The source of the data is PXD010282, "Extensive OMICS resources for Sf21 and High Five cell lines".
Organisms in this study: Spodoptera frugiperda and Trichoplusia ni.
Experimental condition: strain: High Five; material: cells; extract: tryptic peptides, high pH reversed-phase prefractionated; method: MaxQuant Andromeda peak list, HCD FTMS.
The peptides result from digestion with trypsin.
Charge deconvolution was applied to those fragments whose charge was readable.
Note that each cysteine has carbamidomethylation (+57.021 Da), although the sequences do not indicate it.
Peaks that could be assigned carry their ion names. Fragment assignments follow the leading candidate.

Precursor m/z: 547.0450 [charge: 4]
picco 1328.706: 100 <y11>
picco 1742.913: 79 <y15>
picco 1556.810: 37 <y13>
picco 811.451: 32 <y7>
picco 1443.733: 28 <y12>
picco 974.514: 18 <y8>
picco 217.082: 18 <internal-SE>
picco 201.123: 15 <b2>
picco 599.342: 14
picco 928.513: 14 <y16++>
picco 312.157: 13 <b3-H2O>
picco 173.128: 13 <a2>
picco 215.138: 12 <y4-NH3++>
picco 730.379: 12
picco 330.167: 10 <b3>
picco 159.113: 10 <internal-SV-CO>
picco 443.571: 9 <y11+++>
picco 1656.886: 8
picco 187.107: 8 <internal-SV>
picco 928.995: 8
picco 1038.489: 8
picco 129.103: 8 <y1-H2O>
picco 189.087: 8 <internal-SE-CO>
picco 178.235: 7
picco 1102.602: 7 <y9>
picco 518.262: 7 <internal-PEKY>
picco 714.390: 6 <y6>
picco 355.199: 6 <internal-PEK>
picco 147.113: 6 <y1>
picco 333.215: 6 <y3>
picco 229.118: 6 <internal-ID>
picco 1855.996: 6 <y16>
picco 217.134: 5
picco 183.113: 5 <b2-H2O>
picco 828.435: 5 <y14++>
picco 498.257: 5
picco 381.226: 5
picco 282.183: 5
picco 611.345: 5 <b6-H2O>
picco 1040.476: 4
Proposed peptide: LSEISVIDPEKYPHMLSVK
Confidence: almost certain
PTMs: none; Precursor error: +0.4 ppm; Explained intensity: 86%; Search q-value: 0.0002; From protein: U6 snRNA-associated Sm-like protein LSm2 (LOC113502616, A0A7E5WI98); Protein positions: 40-58; Protein's organism: Trichoplusia ni; Neutral mass: 2184.151 Da; Residues whose order the peaks leave open: L1-S2, P9-E10, H14-L16, S17-V18